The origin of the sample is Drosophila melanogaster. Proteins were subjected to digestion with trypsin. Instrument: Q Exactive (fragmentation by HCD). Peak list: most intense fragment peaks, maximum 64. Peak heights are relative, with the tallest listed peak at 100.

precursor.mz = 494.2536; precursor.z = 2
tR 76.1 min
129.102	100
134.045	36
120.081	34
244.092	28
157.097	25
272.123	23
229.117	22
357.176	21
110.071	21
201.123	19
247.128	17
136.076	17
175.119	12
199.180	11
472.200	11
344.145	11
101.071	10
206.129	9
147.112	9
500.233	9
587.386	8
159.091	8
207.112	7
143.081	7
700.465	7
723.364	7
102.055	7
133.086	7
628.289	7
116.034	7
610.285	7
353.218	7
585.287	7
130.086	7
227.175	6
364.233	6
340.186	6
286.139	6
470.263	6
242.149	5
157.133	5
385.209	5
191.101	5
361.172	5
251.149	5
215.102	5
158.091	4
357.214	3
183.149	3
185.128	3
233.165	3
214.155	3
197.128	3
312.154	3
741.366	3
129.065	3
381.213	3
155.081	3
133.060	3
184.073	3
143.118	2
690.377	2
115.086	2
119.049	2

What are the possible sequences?
GVDLDQLLD
Confidence in the match: 0.99

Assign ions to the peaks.
y1 = 134.05, y2 = 247.13, b2 = 157.10, b3 = 272.12, b4 = 385.21, b5 = 500.23, b6 = 628.29, y1-H2O = 116.03, y2-H2O = 229.12, y4-H2O = 470.26, y5-H2O = 585.29, b6-H2O = 610.29, b7-H2O = 723.36, a2 = 129.10, a4 = 357.21, int LL-CO = 199.18, int QL-CO = 214.16, int VD = 215.10, int LL = 227.18, int QL = 242.15, int DQ = 244.09, int DLD = 344.15, int LDQ = 357.18, int DLDQ = 472.20, imm(Q) = 101.07

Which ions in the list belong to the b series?
b2, b3, b4, b5 and b6.

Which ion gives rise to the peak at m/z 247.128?
m/z 247.128, ion y2, the last 2 residues (LD), charge 1+.

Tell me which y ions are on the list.
y1 and y2.

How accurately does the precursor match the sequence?
Calculated m/z 494.2533 implies an error of +0.6 ppm.